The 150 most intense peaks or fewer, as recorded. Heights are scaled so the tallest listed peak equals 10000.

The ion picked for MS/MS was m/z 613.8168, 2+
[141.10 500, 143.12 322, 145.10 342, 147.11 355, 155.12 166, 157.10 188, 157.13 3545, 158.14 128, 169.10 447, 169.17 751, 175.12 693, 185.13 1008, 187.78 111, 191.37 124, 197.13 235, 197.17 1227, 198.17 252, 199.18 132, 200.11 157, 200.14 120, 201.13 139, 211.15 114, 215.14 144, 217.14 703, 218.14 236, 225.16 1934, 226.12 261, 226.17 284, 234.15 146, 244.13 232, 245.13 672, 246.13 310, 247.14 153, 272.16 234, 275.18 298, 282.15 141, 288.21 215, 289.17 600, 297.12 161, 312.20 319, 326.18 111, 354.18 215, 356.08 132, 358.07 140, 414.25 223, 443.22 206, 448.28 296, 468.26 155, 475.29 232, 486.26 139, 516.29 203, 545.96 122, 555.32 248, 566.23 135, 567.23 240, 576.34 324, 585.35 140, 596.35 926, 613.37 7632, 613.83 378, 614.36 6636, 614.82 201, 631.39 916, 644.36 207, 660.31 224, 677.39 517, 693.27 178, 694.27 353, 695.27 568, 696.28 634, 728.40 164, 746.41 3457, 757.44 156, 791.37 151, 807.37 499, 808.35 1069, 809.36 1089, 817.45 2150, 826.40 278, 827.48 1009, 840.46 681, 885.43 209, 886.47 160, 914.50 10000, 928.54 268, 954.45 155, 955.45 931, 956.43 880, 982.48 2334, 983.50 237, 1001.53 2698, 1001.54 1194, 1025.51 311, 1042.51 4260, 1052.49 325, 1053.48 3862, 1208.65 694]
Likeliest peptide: AISDYTQTLSK (0.99)
Theoretical neutral mass: 1225.6190 Da
Cleavages seen: 8 of 10
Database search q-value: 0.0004
Neutral mass: 1225.619 Da
Fragment matches:
mz,ion
147.11,y1
157.13,a2
158.14,a2+i
185.13,b2
234.15,y2
272.16,b3
448.28,y4
576.34,y5
613.83,precursor(2+)
677.39,y6
840.46,y7
1025.51,y9-NH3
1042.51,y9

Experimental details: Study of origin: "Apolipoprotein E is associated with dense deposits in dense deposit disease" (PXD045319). Species of origin: Homo sapiens. Experimental condition: material: laser-microdissected glomeruli (FFPE kidney biopsy); clinical group: C3 glomerulonephritis. Peptides were generated by digestion with trypsin.